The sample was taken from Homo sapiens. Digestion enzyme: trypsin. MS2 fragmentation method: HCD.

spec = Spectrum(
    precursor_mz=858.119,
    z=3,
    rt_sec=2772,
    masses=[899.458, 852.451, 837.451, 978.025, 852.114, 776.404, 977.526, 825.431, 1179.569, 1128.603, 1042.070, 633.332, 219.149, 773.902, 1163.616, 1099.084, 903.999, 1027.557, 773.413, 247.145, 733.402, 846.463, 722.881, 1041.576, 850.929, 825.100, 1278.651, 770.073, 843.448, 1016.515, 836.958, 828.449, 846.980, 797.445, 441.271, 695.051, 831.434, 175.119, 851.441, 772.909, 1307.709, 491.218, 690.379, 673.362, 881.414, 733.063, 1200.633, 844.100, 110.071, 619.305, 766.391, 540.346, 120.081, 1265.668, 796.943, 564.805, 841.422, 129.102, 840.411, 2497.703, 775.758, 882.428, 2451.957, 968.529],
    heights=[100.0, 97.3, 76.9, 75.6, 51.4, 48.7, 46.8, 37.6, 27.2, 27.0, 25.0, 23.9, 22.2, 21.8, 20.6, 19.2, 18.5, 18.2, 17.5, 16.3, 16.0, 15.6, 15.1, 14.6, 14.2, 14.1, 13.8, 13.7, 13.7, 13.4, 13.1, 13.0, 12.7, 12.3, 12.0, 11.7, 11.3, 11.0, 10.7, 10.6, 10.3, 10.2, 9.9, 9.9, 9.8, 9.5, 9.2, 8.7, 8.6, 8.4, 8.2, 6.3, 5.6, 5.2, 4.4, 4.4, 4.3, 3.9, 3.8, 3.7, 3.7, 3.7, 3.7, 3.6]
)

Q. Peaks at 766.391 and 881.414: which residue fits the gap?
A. For a gap of 115.023, the match is aspartate (D), with residue mass 115.027.

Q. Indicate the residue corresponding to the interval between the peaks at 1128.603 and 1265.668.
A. Here the gap is 137.065, a match for histidine (H) with its residue mass of 137.059.

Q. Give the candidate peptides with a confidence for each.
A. VFQ[+0.9840]DKFDVTLLHTKPEVAAQER (0.99)

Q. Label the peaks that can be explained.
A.
m/z 175.119: y1
m/z 673.362: y6
m/z 899.458: y8
m/z 1027.557: y9
m/z 1128.603: y10
m/z 564.805: y10^2
m/z 1265.668: y11
m/z 633.332: y11^2
m/z 796.943: y14^2
m/z 846.463: y15^2
m/z 903.999: y16^2
m/z 977.526: y17^2
m/z 1041.576: y18^2
m/z 1099.084: y19^2
m/z 733.063: y19^3
m/z 1163.616: y20^2
m/z 825.100: y21^3
m/z 247.145: b2
m/z 491.218: b4
m/z 619.305: b5
m/z 766.391: b6
m/z 881.414: b7
m/z 1307.709: b11
m/z 722.881: b12^2
m/z 773.413: b13^2
m/z 837.451: b14^2
m/z 882.428: y8-NH3
m/z 968.529: y17-H2O^2
m/z 828.449: b14-H2O^2
m/z 219.149: a2
m/z 852.114: parent-H2O^3
m/z 852.451: parent-NH3^3
m/z 110.071: imm. H
m/z 120.081: imm. F
m/z 733.402: y19^3 13C
m/z 825.431: y21^3 13C
m/z 978.025: y17^2 13C
m/z 1042.070: y18^2 13C